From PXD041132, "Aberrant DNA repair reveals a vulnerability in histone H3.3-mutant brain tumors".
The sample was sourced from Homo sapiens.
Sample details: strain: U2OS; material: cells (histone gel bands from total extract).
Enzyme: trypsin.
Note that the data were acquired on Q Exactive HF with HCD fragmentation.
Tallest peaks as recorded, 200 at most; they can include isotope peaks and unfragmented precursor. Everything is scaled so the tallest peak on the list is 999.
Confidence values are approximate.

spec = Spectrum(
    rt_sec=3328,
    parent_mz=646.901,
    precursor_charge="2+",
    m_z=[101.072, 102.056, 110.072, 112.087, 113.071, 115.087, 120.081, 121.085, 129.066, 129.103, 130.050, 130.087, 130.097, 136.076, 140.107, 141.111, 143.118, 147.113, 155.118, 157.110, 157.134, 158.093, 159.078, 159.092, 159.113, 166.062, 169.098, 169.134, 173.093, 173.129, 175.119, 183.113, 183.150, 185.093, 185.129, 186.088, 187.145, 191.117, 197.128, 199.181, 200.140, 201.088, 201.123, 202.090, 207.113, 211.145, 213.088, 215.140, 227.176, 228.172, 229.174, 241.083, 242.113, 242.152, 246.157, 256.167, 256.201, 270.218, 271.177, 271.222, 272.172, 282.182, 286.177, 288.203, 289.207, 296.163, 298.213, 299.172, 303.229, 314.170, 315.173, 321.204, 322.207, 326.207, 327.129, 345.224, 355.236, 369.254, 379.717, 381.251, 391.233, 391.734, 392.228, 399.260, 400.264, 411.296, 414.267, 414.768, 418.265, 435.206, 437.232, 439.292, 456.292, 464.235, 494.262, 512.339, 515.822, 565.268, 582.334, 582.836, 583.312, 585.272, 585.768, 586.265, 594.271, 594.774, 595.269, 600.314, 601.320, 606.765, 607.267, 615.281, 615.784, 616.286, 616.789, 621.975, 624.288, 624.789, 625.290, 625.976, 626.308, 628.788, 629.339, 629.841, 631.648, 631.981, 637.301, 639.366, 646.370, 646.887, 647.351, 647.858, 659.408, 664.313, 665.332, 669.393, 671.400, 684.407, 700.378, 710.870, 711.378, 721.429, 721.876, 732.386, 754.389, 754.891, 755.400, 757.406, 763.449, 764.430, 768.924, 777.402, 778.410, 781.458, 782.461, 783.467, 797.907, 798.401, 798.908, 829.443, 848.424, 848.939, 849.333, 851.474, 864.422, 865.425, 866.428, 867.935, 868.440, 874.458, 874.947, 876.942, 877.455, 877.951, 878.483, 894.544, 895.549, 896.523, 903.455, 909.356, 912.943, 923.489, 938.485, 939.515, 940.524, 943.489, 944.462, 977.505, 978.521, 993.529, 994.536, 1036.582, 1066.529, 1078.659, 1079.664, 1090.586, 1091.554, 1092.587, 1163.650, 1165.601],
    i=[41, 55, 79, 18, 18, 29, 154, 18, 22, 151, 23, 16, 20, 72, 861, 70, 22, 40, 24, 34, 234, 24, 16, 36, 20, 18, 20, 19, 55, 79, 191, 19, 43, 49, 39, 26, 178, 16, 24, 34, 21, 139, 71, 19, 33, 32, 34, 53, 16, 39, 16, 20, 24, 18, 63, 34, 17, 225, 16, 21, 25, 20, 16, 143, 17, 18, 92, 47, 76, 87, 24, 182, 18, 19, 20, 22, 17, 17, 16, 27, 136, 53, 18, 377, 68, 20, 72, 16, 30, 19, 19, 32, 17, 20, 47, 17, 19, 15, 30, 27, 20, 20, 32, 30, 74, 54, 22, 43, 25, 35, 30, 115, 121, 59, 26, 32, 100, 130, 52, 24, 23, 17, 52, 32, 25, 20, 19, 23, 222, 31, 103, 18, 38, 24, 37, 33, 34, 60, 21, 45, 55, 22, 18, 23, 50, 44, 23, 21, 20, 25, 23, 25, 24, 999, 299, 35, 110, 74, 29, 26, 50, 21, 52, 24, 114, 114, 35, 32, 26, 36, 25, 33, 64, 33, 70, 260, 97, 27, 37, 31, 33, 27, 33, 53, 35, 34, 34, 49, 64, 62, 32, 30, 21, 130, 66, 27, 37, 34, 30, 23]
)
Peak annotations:
175.119  y1
288.203  y2
684.407  y5
781.458  y6
391.233  y6^2
894.544  y7
1078.659  y8
215.140  b2
399.260  b3
157.110  y1-H2O
158.093  y1-NH3
271.177  y2-NH3
763.449  y6-H2O
764.430  y6-NH3
197.128  b2-H2O
381.251  b3-H2O
187.145  a2
411.296  internal-LK[Propionyl]L
494.262  internal-PPK[Propionyl]D
112.087  imm R-NH3
289.207  y2 M+1
391.734  y6^2 M+1
400.264  b3 M+1
782.461  y6 M+1
783.467  y6 M+2
895.549  y7 M+1
1079.664  y8 M+1
Peptide: TLK[Propionyl]LPPK[Propionyl]DLR (prob. 0.90)
Modified residues: propionylation on K3 and propionylation on K7 | Molecular formula: C60H105N15O16 | Calculated monoisotopic mass: 1291.7864 Da | Intensity explained: 29% | Cleavages seen: 6 of 9 | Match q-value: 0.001 | Species: Homo sapiens | Observed mass: 1291.787 Da | Order not shown by the fragments: T1-L2, P6-D8